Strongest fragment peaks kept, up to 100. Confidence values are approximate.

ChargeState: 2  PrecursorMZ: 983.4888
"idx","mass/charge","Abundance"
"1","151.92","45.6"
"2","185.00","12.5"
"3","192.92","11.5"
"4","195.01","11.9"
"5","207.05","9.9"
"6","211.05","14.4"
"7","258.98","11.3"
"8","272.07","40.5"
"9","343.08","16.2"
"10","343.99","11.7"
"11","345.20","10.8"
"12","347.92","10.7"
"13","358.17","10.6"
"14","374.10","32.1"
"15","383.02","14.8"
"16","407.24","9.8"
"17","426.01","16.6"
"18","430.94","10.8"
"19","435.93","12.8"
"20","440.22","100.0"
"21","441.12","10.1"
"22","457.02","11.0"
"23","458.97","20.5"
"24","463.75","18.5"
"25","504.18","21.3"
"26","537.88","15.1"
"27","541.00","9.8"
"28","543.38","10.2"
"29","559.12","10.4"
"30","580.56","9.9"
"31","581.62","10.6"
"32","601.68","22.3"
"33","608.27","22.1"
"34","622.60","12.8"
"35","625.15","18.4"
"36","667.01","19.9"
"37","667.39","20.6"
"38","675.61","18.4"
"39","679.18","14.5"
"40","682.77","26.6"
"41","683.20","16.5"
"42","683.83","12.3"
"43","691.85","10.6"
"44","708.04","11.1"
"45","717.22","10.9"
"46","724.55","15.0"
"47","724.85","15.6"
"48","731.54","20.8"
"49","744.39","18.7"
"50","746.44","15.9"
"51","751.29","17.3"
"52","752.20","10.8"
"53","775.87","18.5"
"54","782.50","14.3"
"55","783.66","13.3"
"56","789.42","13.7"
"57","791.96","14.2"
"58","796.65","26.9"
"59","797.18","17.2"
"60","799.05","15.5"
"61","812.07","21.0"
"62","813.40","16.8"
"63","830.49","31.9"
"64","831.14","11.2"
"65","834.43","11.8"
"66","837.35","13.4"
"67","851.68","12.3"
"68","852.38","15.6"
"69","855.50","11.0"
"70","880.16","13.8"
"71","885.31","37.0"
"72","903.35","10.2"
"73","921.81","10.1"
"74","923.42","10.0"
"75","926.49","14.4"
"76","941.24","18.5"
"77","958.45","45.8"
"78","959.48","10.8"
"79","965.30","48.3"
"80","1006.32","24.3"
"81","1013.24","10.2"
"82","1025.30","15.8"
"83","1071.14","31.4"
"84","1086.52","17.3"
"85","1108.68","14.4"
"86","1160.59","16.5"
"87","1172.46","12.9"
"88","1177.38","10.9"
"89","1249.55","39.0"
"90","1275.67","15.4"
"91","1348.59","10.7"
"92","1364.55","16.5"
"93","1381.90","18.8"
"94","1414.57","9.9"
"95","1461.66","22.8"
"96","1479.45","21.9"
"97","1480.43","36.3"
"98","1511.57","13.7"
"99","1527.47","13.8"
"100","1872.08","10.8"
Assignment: [Gln->pyro-Glu]-QYVIDDYKQYNLPAPR (0.98)
Molecular formula: C91H132N22O27; Calculated mass: 1964.9632 Da; Precursor error: -0.1 ppm; Share of listed intensity explained: 27%; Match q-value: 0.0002; Protein match: Hypothetical membrane associated protein (H16_A0407, Q0KEL4); Position in protein: 69-84; Residues the ladder does not order: Q1-V3, I4-D5, N11-L12, P15-R16
Fragment assignments: 272.07 y2; 343.08 y3; 440.22 y4; 667.39 y6; 830.49 y7; 958.45 y8; 1086.52 y9; 1249.55 y10; 1364.55 y11; 682.77 y11^2; 374.10 b3; 717.22 b6; 880.16 b7; 813.40 y7-17; 1461.66 y12-18; 852.38 a7; 441.12 y4 isotope; 959.48 y8 isotope

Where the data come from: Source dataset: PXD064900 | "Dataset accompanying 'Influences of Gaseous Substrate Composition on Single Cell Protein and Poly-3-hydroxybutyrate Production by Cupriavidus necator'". Biological source: Cupriavidus necator H16. The sample: strain: H16 (ATCC 17699); material: cell pellet; medium: defined minimal medium DSM 55 modified. The peptides result from digestion with trypsin. The peptides were measured on Orbitrap Fusion Lumos. Fragment masses are of low resolution, good to about 0.5 m/z.